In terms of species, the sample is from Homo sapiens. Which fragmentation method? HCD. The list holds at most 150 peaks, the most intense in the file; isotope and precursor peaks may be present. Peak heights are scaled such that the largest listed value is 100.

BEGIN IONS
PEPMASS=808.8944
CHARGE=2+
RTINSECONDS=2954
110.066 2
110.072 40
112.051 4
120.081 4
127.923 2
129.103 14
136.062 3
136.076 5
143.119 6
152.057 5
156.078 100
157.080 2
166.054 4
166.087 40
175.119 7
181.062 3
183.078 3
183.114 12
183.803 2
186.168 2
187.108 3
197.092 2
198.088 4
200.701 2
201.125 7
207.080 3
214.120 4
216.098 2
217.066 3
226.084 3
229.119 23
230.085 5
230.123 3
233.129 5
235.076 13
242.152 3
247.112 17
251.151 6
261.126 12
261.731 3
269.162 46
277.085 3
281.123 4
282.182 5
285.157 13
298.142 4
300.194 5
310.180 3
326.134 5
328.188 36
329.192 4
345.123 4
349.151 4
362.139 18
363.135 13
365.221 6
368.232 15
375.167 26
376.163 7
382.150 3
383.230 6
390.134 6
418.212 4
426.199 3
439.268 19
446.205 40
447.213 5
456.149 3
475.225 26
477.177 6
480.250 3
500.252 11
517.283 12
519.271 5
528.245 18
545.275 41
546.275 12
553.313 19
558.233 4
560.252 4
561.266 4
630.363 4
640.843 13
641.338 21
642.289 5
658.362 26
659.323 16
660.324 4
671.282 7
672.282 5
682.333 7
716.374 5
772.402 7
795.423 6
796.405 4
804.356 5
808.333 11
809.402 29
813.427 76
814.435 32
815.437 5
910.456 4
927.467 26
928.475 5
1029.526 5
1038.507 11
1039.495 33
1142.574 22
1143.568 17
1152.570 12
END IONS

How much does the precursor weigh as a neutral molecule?
From (m/z − 1.00728) × 2 we get 1615.774 Da.

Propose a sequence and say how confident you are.
LDVM(+15.99)SQNPYNAVIH, 99%

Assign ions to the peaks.
y1+	156.078
y7+	813.427
y2+	269.162
int. PYNAV	545.275
int. PYNA	446.205
imm H	110.072
b3+	328.188
y7+ isotope	814.435
int. PYNAVI	658.362
int. NPY	375.167
b4+	475.225
y8+	927.467
b2+	229.119
y10+	1142.574
y4+	439.268
y5+	553.313
int. DVM(+15.99)	362.139
int. VM(+15.99)	247.112
y10+ isotope	1143.568
y3+	368.232
int. NAV	285.157
int. M(+15.99)SQ	363.135
int. M(+15.99)S	235.076
int. PY	261.126
int. PYNAV isotope	546.275
y9-NH3+	1038.507
a2+	201.125
int. M(+15.99)SQN	477.177
y2-H2O+	251.151
b7+	804.356
imm Y	136.076
int. PY-CO	233.129
y7+ 2nd isotope	815.437
a3+	300.194
y6+	716.374
int. PYNA isotope	447.213
y8+ isotope	928.475
y8-NH3+	910.456
int. SQ-H2O	198.088
y7-NH3+	796.405
int. M(+15.99)SQ-H2O	345.123
b3+ isotope	329.192
int. YNA	349.151
b2+ isotope	230.123
b3-H2O+	310.180
int. M(+15.99)S-H2O	217.066
int. M(+15.99)S-CO	207.080
int. SQ	216.098
y1+ isotope	157.080

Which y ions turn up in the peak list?
y1, y2, y3, y4, y5, y6, y7, y8 and y10.

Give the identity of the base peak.
The annotation at m/z 156.078 is y1+, which stands for the last residue (H), charge 1+.